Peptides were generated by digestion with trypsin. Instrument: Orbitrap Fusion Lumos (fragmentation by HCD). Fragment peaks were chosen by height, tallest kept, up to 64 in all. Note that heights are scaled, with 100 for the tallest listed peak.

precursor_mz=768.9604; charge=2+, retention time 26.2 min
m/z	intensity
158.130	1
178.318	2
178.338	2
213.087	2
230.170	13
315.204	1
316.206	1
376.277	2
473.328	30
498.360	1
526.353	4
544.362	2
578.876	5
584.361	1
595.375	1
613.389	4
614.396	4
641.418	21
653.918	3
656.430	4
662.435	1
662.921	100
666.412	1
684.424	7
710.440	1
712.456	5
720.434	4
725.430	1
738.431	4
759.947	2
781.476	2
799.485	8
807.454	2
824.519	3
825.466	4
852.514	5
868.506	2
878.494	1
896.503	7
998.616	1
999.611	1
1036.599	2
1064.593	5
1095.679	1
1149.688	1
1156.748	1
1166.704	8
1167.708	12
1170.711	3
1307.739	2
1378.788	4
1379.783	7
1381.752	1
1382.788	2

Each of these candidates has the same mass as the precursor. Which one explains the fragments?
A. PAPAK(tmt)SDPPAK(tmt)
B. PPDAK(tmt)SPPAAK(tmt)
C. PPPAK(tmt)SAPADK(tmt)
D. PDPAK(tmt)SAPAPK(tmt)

D, that is, PDPAK(tmt)SAPAPK(tmt).

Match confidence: 99%
Peak labels: 662.921 is y9(2+) | 473.328 is y2 | 641.418 is y4 | 230.170 is intact tag | 799.485 is y6 | 684.424 is int PAK(tmt)SA | 896.503 is b7 | 578.876 is y7(2+) | 712.456 is y5 | 1064.593 is b9 | 720.434 is y10(2+) | 526.353 is y3-H2O | 738.431 is b5 | 614.396 is y8(2+) | 825.466 is b6 | 613.389 is int PAK(tmt)S | 653.918 is y9-H2O(2+) | 1036.599 is a9 | 868.506 is a7 | 544.362 is y3 | 376.277 is y1 | 213.087 is b2 | 807.454 is b6-H2O | 781.476 is y6-H2O | 710.440 is a5 | 878.494 is b7-H2O | 1156.748 is y7